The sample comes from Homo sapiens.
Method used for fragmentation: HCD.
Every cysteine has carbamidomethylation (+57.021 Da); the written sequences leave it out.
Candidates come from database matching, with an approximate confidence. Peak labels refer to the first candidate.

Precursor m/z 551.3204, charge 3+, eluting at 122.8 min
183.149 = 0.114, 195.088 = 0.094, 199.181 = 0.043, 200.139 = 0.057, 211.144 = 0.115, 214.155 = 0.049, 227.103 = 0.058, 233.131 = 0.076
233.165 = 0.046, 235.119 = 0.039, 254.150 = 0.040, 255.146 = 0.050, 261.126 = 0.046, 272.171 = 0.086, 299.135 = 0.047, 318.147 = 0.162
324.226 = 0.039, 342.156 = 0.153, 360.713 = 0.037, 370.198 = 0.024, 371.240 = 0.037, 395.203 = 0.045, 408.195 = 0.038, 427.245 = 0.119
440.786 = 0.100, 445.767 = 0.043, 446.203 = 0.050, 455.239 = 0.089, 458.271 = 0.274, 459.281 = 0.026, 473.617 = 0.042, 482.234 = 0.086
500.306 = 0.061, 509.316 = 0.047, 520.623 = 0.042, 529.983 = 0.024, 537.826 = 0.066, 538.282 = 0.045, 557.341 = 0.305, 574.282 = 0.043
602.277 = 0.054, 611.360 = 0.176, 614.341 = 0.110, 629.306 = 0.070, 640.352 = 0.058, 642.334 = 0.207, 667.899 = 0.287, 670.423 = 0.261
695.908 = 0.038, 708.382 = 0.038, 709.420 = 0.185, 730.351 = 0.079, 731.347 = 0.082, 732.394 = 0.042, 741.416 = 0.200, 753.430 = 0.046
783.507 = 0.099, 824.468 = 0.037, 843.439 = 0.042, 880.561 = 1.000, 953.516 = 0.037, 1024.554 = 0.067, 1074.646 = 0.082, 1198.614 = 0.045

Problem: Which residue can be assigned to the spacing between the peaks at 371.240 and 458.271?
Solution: Measured gap 87.031 versus residue mass 87.032: a match to serine (S).

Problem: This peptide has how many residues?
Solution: 15 residues long.

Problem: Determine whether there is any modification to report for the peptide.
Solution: Yes, the peptide is modified: oxidation on M3.

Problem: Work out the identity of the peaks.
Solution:
internal-PL-CO 183.149
internal-GH 195.088
internal-PL 211.144
internal-LM(+15.99)-CO 233.131
internal-HP 235.119
b3-CH4SO 254.150
y2-NH3 255.146
internal-LM(+15.99) 261.126
y2 272.171
b3 318.147
internal-PLL 324.226
internal-FGH 342.156
y3 371.240
internal-M(+15.99)LF 408.195
y8 2+ 440.786
internal-LFGH 455.239
y4 458.271
y9-H2O 2+ 500.306
y9 2+ 509.316
precursor-CH4SO 3+ 529.983
y10 2+ 537.826
y5 557.341
y11 2+ 611.360
y12 2+ 667.899
y6 670.423
b7-CH4SO 708.382
y13-CH4SO 2+ 709.420
y13 2+ 741.416
y7 783.507
y8 880.561
y10 1074.646

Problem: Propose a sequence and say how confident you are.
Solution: GLM(+15.99)LFGHPLLVSVPR (secure)

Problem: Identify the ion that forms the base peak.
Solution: Peak m/z 880.561 -> y8: the last 8 residues (PLLVSVPR), charge 1+.

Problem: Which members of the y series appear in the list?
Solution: y2, y3, y4, y5, y6, y7, y8, y9, y10, y11, y12 and y13.

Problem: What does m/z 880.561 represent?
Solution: m/z 880.561 is y8: the last 8 residues (PLLVSVPR), charge 1+.

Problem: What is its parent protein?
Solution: Ubiquitin carboxyl-terminal hydrolase 11 (USP11, P51784), residues 609 to 623.